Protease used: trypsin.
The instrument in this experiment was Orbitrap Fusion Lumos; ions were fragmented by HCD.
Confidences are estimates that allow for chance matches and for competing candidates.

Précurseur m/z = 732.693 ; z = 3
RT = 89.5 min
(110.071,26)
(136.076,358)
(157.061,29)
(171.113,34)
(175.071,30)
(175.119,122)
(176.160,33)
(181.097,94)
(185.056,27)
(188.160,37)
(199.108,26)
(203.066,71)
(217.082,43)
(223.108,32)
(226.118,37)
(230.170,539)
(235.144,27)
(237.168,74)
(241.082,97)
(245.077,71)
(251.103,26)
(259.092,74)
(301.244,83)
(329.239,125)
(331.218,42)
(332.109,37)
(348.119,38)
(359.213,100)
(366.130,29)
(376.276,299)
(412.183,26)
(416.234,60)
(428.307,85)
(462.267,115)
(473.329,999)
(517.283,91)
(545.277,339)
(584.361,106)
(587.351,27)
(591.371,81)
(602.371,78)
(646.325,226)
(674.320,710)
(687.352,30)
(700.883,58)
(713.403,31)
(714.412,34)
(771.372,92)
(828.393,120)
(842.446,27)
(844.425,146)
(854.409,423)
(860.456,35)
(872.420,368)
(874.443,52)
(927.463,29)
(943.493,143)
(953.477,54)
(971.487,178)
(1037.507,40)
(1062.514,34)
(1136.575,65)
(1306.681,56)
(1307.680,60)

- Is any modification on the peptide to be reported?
  Yes, it is modified: a TMT 6/10/11-plex tag on the N-terminus and a TMT 6/10/11-plex tag on K15.

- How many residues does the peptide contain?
  It has 15 residues.

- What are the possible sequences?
  [TMT6plex]-EGEEPTVYSDEEEPK[TMT6plex]
Probability correct: 0.99

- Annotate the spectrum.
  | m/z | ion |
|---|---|
| 473.329 | y2 |
| 674.320 | b4 |
| 230.170 | whole tag |
| 854.409 | b6-H2O |
| 872.420 | b6 |
| 136.076 | imm. Y |
| 545.277 | b3 |
| 376.276 | y1 |
| 646.325 | a4 |
| 971.487 | b7 |
| 844.425 | a6 |
| 943.493 | a7 |
| 584.361 | y3-H2O |
| 359.213 | b1 |
| 241.082 | int(EE-H2O) |
| 181.097 | int(PT-H2O) |
| 771.372 | b5 |
| 517.283 | a3 |
| 602.371 | y3 |
| 237.168 | y2^2 |
| 259.092 | int(EE) |
| 203.066 | int(SD) |
| 245.077 | int(DE) |
| 416.234 | b2 |
| 953.477 | b7-H2O |
| 217.082 | int(DE-CO) |
| 331.218 | a1 |
| 348.119 | int(YSD-H2O) |
| 332.109 | int(SDE) |
| 860.456 | y5 |
| 1062.514 | y7 |
| 171.113 | int(PT-CO) |
| 223.108 | int(YS-CO) |
| 713.403 | y4-H2O |
| 175.071 | int(SD-CO) |
| 366.130 | int(YSD) |
| 185.056 | int(SD-H2O) |
| 842.446 | y5-H2O |
| 251.103 | int(YS) |
| 199.108 | int(PT) |

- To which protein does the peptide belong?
  Membrane-associated progesterone receptor component 1 (PGRMC1, Q95250), residues 172 to 186.

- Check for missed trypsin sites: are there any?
  Zero missed sites.